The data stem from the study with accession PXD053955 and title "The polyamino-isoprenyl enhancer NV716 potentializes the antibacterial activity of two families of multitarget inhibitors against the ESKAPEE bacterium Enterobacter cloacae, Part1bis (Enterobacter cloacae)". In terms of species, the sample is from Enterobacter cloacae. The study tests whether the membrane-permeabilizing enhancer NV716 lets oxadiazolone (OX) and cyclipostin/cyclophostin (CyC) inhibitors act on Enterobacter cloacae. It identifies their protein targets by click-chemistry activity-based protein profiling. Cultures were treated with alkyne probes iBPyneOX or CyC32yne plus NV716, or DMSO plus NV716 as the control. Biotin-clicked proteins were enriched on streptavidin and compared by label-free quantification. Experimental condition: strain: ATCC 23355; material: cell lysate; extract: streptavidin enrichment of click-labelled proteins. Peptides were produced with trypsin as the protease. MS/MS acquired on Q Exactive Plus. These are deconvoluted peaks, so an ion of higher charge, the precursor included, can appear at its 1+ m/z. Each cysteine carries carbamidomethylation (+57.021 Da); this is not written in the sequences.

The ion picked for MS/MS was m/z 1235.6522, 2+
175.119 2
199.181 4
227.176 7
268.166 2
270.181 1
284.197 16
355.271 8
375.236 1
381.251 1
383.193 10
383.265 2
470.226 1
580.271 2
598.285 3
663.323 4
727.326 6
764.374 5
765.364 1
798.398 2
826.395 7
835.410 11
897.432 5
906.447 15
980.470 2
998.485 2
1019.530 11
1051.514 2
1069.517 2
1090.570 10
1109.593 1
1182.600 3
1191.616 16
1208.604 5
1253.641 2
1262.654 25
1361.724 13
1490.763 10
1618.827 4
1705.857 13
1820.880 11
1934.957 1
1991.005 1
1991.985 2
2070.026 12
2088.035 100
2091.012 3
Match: ILGVPGLDSQEVATALAATCQSLR [very strong]
Formula: C105H180N30O36S; Precursor error: +0.0 ppm; Share of listed intensity explained: 87%
Assignments: [(175.119, "y1 +R"), (375.236, "y3 +SL"), (663.323, "y5 +CQ"), (764.374, "y6 +T"), (835.410, "y7 +A"), (906.447, "y8 +A"), (1019.530, "y9 +L"), (1090.570, "y10 +A"), (1191.616, "y11 +T"), (1262.654, "y12 +A"), (1361.724, "y13 +V"), (1490.763, "y14 +E"), (1618.827, "y15 +Q"), (1705.857, "y16 +S"), (1820.880, "y17 +D"), (1991.005, "y19 +GL"), (2088.035, "y20 +P"), (227.176, "b2 +IL"), (284.197, "b3 +G"), (383.265, "b4 +V"), (1109.593, "b11"), (2070.026, "y20-18"), (199.181, "a2"), (355.271, "a4"), (268.166, "internal-PGL"), (270.181, "internal-LGV"), (383.193, "internal-PGLD"), (470.226, "internal-PGLDS"), (598.285, "internal-PGLDSQ")]